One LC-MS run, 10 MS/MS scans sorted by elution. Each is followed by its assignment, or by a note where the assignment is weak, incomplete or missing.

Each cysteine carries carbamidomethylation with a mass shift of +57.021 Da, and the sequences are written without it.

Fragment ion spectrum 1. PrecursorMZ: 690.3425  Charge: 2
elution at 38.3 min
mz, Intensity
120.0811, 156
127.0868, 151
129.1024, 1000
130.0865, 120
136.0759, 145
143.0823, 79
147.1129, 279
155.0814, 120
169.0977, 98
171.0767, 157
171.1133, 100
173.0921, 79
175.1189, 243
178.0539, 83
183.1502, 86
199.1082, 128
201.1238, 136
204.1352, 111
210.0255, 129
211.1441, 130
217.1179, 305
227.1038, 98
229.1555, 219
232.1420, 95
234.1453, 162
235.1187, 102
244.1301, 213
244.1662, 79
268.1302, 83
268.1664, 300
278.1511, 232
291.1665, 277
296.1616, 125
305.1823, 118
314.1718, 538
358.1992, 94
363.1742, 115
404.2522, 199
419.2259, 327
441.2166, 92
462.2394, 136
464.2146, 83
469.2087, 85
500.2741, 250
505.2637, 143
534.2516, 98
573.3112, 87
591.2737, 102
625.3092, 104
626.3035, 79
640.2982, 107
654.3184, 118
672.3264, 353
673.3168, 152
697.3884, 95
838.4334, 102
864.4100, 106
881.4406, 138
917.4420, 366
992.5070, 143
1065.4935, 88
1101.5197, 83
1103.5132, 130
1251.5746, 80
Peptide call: KFADPEVQADMK isolated at M+1 75%
Ions assigned: imm(F) at 120.0811; y1-18 at 129.1024; y1-17 at 130.0865; y1 at 147.1129; y2 at 278.1511; b4 at 462.2394; y4 at 464.2146; y8 at 917.4420; b10 at 1101.5197; y10 at 1103.5132

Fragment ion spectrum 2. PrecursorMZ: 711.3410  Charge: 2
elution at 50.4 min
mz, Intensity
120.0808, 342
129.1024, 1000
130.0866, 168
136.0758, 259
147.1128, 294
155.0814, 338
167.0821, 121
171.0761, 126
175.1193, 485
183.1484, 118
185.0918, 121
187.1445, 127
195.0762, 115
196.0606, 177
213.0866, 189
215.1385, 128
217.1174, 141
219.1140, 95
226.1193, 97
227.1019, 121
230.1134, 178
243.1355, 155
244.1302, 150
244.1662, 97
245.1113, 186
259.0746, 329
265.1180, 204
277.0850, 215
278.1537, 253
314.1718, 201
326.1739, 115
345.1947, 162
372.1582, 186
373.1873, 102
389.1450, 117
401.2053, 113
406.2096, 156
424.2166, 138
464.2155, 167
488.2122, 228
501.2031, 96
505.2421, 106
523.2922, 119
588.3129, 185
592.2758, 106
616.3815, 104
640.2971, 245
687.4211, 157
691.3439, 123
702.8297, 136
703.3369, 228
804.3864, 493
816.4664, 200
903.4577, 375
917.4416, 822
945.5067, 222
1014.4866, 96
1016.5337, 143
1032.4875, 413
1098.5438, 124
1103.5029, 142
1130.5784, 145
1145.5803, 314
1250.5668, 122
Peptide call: K[Carbamyl]FADPEVQADMK 45%; else [Carbamyl]-KFADPEVQADMK 45%
These differ only in where the modification sits.
Ions assigned for the first candidate: imm(F) at 120.0808; y1-18 at 129.1024; y1-17 at 130.0866; y1 at 147.1128; y2 at 278.1537; b3-17 at 373.1873; y4 at 464.2155; b4-17 at 488.2122; b4 at 505.2421; y5 at 592.2758; internal PEVQAD at 640.2971; y6 at 691.3439; p-17^2+ at 702.8297; p-17^2+ isotope at 703.3369; y8 at 917.4416; y10 at 1103.5029; y11 at 1250.5668

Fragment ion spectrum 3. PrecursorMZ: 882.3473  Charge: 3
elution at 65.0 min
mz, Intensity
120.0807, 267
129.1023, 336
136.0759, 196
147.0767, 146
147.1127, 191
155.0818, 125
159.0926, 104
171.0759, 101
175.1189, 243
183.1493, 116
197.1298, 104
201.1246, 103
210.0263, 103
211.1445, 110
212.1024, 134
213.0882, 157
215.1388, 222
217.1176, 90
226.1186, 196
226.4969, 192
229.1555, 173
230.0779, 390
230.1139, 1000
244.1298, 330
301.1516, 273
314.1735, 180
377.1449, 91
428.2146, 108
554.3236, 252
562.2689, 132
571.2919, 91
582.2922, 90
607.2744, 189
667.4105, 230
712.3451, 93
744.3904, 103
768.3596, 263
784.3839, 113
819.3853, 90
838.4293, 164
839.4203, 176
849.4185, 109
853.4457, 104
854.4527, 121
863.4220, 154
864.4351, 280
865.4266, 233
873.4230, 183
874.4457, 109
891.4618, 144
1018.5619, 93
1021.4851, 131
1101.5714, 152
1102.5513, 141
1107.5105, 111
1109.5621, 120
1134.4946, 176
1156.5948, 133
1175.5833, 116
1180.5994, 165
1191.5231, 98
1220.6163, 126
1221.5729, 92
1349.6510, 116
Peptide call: DNFWEM[Oxidation]GDQGPCGPCSEVHYDK isolated at M+1 90%
Ions assigned: imm(F) at 120.0807; y1-18 at 129.1023; imm(Y) at 136.0759; y1 at 147.1127; imm(W) at 159.0926; b2 at 230.0779; y2-18 at 244.1298; b3 at 377.1449; y4 at 562.2689; y9 at 1134.4946; y10 at 1191.5231

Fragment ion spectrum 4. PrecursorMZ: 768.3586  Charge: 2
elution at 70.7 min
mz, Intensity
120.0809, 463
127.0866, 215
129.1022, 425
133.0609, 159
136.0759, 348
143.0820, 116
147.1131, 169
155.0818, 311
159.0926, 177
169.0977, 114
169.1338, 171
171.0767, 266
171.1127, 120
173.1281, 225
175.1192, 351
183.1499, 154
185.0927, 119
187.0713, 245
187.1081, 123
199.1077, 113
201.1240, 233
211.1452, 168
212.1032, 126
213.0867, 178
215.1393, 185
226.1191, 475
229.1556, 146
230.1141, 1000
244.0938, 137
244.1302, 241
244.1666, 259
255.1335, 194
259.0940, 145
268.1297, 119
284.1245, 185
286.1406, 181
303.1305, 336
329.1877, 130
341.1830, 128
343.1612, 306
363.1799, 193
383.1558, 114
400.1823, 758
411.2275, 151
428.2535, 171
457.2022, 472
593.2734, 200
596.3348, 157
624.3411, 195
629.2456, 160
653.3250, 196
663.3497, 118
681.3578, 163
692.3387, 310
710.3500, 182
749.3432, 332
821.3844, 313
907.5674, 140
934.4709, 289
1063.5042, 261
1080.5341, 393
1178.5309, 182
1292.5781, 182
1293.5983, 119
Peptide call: [Carbamyl]-TVNDELEVTEGMR 85%
Ions assigned: y1 at 175.1192; b2-18 at 226.1191; b2 at 244.1302; y3 at 363.1799; y5 at 593.2734; y6 at 692.3387; y7 at 821.3844; y8 at 934.4709; y9 at 1063.5042; y10 at 1178.5309; y11 at 1292.5781

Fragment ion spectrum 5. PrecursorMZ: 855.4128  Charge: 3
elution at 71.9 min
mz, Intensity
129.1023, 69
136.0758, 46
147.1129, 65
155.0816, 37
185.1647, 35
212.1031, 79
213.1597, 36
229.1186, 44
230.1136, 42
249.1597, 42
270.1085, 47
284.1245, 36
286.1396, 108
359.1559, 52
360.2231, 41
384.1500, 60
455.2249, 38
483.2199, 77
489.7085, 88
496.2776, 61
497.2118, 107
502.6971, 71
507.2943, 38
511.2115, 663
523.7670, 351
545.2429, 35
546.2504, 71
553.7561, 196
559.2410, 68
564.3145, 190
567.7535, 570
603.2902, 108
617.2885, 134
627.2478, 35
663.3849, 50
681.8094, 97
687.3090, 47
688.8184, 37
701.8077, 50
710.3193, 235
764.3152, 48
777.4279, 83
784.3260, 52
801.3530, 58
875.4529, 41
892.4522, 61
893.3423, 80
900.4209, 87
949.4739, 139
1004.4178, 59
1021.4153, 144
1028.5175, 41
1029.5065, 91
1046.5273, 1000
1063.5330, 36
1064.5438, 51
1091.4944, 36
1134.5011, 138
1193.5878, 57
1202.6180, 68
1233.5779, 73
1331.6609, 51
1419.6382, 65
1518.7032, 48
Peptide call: [Carbamyl]-SVEMHHEQLVEGVPGDNVGFNVK 90%
Ions assigned: y1-18 at 129.1023; y1 at 147.1129; internal PG at 155.0816; internal LV-28 at 185.1647; b2-18 at 212.1031; internal LV at 213.1597; internal VE at 229.1186; b2 at 230.1136; internal PGD at 270.1085; internal VEG at 286.1396; b3 at 359.1559; y3 at 360.2231; internal PGDN at 384.1500; internal PGDNV at 483.2199; b8-17^2+ at 502.6971; y4 at 507.2943; b8^2+ at 511.2115; y10^2+ at 523.7670; b9-17^2+ at 559.2410; y5 at 564.3145; b9^2+ at 567.7535; b10^2+ at 617.2885; y6 at 663.3849; b11^2+ at 681.8094; b12-17^2+ at 701.8077; b12^2+ at 710.3193; b6 at 764.3152; y7 at 777.4279; y8 at 892.4522; y9 at 949.4739; b8 at 1021.4153; y10-18 at 1028.5175; y10-17 at 1029.5065; y10 at 1046.5273; b9 at 1134.5011; y12 at 1202.6180; b10 at 1233.5779; y13 at 1331.6609; b12 at 1419.6382; b13 at 1518.7032

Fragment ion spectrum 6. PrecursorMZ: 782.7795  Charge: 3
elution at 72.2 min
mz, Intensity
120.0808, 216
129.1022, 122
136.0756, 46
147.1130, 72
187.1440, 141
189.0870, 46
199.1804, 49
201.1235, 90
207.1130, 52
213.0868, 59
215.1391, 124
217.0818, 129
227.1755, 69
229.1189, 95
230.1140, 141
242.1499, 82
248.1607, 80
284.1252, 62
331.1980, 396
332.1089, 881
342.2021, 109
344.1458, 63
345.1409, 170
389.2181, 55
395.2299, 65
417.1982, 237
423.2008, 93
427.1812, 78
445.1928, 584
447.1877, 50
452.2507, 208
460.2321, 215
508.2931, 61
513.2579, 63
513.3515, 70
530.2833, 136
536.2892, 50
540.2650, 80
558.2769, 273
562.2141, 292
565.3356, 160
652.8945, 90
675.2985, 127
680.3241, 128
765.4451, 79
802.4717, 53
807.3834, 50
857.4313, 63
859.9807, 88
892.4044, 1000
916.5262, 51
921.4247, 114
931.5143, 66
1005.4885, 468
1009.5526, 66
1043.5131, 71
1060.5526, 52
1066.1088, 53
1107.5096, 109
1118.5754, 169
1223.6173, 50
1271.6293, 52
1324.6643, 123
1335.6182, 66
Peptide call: TLLDAIDAVEPPKRPTDKPLR isolated at M+1 90%
Ions assigned: a2 at 187.1440; b2 at 215.1391; y4 at 513.3515; y11^2+ at 652.8945; y14^2+ at 802.4717; y15^2+ at 859.9807; y16^2+ at 916.5262; y18^2+ at 1009.5526; y19^2+ at 1066.1088

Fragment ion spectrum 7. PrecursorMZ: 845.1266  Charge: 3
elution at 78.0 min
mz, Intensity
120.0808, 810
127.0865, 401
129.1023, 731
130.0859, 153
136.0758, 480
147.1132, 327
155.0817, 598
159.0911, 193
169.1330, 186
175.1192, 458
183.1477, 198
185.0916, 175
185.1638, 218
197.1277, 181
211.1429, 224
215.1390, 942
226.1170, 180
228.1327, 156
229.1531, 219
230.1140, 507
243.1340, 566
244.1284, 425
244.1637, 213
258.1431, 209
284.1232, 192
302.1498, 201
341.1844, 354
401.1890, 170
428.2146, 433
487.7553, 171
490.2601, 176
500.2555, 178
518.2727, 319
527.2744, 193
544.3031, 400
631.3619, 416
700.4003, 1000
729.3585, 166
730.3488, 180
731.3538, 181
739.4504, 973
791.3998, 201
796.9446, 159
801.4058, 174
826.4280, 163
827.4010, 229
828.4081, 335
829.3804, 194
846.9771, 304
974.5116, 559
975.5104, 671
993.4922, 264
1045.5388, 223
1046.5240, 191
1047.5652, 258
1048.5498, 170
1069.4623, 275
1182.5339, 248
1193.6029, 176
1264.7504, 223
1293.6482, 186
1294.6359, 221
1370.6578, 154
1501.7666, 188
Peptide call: IETGILKPGMVVTFAPSN[Deamidated]VTTEVK isolated at M+1 45%; else IETGILKPGMVVTFAPSNVTTEVK isolated at M+2 20%
The 1 Da shift has two readings: isotope or deamidation.
Ions assigned for the first candidate: imm(F) at 120.0808; y1-18 at 129.1023; y1-17 at 130.0859; y1 at 147.1132; a2 at 215.1390; y2-17 at 229.1531; b2 at 243.1340; y7 at 791.3998; y9 at 975.5104; y10 at 1046.5240; y11 at 1193.6029; y12 at 1294.6359

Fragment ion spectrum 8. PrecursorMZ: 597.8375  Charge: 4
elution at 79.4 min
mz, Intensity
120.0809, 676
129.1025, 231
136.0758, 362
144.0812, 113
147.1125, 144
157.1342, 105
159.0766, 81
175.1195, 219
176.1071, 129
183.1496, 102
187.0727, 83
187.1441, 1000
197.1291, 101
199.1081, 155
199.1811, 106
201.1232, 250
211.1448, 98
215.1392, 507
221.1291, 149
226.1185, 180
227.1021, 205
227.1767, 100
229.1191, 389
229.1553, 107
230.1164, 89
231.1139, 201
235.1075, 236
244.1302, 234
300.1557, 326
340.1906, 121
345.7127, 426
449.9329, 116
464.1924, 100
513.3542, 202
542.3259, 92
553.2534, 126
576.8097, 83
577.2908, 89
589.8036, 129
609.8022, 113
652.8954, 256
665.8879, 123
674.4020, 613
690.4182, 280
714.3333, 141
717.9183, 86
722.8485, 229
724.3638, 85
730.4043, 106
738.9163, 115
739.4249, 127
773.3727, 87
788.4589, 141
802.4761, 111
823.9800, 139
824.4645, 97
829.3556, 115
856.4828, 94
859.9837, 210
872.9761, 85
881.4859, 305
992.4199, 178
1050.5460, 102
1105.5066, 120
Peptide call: TLLDAIDAVEPPK[Carbamyl]RPTDKPLR 35%
Ions assigned: y1 at 175.1195; a2 at 187.1441; b2-18 at 197.1291; b2 at 215.1392; internal LDA at 300.1557; y11^3+ at 449.9329; y4 at 513.3542; y11-17^2+ at 665.8879; y11^2+ at 674.4020; y12-17^2+ at 730.4043; y12^2+ at 738.9163; y13^2+ at 788.4589; y14^2+ at 823.9800; y15-17^2+ at 872.9761; y15^2+ at 881.4859

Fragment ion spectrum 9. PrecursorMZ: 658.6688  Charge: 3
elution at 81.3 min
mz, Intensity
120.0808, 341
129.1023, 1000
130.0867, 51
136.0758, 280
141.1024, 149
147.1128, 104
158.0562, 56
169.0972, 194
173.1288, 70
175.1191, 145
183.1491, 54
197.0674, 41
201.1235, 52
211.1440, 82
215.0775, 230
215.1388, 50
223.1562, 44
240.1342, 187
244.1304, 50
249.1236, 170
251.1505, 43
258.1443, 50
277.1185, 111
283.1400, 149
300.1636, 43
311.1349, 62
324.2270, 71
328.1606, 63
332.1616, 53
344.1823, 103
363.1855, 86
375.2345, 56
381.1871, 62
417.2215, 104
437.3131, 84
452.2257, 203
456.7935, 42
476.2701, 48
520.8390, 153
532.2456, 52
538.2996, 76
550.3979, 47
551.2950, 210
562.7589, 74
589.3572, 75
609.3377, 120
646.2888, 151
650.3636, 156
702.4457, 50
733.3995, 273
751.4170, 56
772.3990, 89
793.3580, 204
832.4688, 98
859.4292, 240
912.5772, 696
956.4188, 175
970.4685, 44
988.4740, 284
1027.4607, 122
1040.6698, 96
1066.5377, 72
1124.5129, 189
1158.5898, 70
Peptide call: [Carbamyl]-VTHAVVTVPAYFNDNQR 85%
Ions assigned: imm(F) at 120.0808; imm(Y) at 136.0758; y1 at 175.1191; b2 at 244.1304; internal PAY at 332.1616; b3 at 381.1871; y3 at 417.2215; b4 at 452.2257; y4 at 532.2456; b5 at 551.2950; y9^2+ at 562.7589; y5 at 646.2888; b6 at 650.3636; b7-18 at 733.3995; b7 at 751.4170; y6 at 793.3580; b8-18 at 832.4688; y7 at 956.4188; y8 at 1027.4607; y9 at 1124.5129

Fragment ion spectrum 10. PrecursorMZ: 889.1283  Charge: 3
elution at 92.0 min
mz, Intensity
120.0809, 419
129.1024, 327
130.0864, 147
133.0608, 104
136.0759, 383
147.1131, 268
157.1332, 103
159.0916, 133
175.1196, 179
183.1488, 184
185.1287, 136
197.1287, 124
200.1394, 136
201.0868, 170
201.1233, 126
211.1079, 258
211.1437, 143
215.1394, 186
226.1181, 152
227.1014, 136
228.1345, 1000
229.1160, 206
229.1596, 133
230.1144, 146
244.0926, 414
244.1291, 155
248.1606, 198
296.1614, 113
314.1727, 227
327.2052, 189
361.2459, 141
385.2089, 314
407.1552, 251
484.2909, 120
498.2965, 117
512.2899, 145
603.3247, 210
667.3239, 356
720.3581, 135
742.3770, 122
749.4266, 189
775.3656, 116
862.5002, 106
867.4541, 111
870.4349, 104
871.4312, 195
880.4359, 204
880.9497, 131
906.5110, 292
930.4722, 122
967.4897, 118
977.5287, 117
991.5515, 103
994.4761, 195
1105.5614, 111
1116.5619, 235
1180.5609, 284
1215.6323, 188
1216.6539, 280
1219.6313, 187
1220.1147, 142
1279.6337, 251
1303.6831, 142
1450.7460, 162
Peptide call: VQVQYLGSTHTFSPQEISAMVLTK isolated at M+1 80%; else VQVQ[Deamidated]YLGSTHTFSPQEISAMVLTK 10%
The 1 Da shift has two readings: isotope or deamidation.
Ions assigned for the first candidate: imm(F) at 120.0809; y1-18 at 129.1024; y1-17 at 130.0864; imm(Y) at 136.0759; y1 at 147.1131; a2 at 200.1394; b2-17 at 211.1079; b2 at 228.1345; y2 at 248.1606; b3 at 327.2052; y3 at 361.2459; y7 at 749.4266; y8 at 862.5002; y17-17^2+ at 930.4722; y18^2+ at 967.4897; y9 at 991.5515; y20^2+ at 1105.5614; y11 at 1216.6539; y12 at 1303.6831; y13 at 1450.7460

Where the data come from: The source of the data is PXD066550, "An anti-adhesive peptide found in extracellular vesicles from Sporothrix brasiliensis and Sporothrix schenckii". Sample species: Sporothrix sp. Enzyme used for proteolysis: trypsin. The instrument was Orbitrap Exploris 480, and the fragmentation method was HCD.